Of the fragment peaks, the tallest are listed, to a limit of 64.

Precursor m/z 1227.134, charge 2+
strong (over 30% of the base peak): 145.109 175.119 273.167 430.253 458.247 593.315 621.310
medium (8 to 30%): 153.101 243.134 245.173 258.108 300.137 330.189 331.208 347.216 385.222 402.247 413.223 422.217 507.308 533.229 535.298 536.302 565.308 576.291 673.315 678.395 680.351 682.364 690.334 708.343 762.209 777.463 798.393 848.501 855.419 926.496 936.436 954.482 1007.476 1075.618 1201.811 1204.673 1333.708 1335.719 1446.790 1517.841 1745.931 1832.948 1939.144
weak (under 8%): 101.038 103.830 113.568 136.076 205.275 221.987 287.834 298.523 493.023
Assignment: (itraq4)-QGQYSPMAIEEQVAVIYAGVR
Probability: 0.99
Formula: C106[13C]3H173N28[15N]O33S
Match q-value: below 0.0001
Protein's organism: Mus musculus
Stretches of unproven order: P6-M7, Q12-V13, G19-V20
Peak assignments:
175.119  y1
331.208  y3
402.247  y4
565.308  y5
678.395  y6
777.463  y7
848.501  y8
1075.618  y10
1204.673  y11
1333.708  y12
1446.790  y13
1517.841  y14
1745.931  y16
1832.948  y17
273.167  b1
330.189  b2
458.247  b3
621.310  b4
708.343  b5
936.436  b7
1007.476  b8
385.222  y4-NH3
690.334  b5-H2O
245.173  a1
430.253  a3
593.315  a4
680.351  a5
243.134  int(IE)
258.108  int(EQ)
300.137  int(PMA)
413.223  int(PMAI)
136.076  imm. Y
145.109  tag ion

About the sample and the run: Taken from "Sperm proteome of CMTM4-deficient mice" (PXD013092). The sample was prepared from Mus musculus. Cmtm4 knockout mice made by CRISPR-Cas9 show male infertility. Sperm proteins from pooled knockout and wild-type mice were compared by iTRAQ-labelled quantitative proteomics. Experimental condition: material: sperm; itraq mix: Cmtm4 knockout and wild type. Protease used: trypsin. The experiment used Q Exactive as its mass spectrometer.